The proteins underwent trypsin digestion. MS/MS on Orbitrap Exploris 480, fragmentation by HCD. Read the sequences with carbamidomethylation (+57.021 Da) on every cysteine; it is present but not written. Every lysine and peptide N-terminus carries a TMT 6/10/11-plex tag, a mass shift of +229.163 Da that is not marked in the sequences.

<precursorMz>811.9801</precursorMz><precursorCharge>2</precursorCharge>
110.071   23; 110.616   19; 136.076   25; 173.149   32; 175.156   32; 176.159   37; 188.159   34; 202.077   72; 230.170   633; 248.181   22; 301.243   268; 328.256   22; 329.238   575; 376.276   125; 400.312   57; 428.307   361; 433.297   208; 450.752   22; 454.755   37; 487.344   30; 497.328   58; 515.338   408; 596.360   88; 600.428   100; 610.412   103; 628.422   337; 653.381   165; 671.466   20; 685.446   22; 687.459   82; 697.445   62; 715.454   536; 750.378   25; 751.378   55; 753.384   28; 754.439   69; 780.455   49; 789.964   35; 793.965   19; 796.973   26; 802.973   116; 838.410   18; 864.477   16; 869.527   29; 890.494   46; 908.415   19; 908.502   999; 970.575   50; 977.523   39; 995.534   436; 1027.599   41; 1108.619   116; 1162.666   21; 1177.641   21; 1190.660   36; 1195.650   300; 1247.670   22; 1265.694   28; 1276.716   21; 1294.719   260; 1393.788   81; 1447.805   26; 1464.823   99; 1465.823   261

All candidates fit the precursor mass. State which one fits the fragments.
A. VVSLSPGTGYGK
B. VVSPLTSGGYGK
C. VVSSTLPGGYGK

VVSLSPGTGYGK, listed as A. Counting the matched b and y ions gives 20 for A, 14 for B and 14 for C.

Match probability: 99%
Ion assignments: {"y7": 908.502, "whole tag": 230.170, "b1": 329.238, "b5": 715.454, "y8": 995.534, "b3": 515.338, "b2": 428.307, "b4": 628.422, "y10": 1195.650, "a1": 301.243, "y11": 1294.719, "y2": 433.297, "y4": 653.381, "y1": 376.276, "precursor-H2O²⁺": 802.973, "y9": 1108.619, "b4-H2O": 610.412, "a4": 600.428, "y3": 596.360, "a5": 687.459, "b5-H2O": 697.445, "b3-H2O": 497.328, "a2": 400.312, "b8": 970.575, "y7-H2O": 890.494, "b9": 1027.599, "y8-H2O": 977.523, "y7²⁺": 454.755, "b10": 1190.660, "a3": 487.344, "b7": 869.527, "immonium Y": 136.076, "b11": 1247.670, "a10": 1162.666, "y10-H2O": 1177.641, "y11-H2O": 1276.716}